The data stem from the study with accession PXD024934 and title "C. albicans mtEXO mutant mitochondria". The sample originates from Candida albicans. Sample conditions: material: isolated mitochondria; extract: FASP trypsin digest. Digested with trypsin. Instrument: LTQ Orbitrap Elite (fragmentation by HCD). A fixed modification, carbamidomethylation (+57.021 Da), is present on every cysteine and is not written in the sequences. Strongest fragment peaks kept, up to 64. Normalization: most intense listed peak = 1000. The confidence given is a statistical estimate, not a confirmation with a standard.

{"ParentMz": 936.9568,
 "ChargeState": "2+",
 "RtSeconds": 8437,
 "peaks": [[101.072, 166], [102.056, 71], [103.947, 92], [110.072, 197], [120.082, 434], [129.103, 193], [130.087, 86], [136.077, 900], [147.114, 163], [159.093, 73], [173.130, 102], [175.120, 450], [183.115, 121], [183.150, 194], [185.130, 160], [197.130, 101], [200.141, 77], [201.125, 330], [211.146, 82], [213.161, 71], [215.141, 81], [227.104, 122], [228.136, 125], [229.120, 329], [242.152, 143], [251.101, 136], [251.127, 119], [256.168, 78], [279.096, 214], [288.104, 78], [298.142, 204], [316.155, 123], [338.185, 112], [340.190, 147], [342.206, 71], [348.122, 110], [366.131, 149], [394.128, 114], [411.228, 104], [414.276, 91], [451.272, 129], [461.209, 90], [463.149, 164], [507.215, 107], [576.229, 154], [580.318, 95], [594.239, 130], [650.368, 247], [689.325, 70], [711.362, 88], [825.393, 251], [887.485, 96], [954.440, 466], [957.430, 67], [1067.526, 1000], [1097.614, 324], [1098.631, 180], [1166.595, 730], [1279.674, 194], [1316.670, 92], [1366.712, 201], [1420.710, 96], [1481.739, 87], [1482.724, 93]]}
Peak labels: 102.056 imm(E); 136.077 imm(Y); 175.120 y1+; 201.125 a2+; 213.161 internal-LV; 229.120 b2+; 338.185 y2+; 342.206 internal-VIE; 348.122 internal-YDS-H2O; 366.131 internal-YDS; 394.128 internal-DYD; 451.272 y3+; 507.215 b4+; 576.229 b5-H2O+; 580.318 y4+; 594.239 b5+; 689.325 b6-H2O+; 825.393 y6+; 954.440 y7+; 1067.526 y8+; 1166.595 y9+; 1279.674 y10+; 1366.712 y11+; 1481.739 y12+
Ranked matches:
  LDYDSLVIENMELYR | 99%
Mods: none
Elemental formula: C83H129N19O28S
Precursor mass error: +0.8 ppm
Share of listed intensity explained: 53%
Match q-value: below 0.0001
Protein match: ATP-dependent RNA helicase MSS116, mitochondrial (MSS116, Q5APM7)
Protein positions: 524-538
Taxon: Candida albicans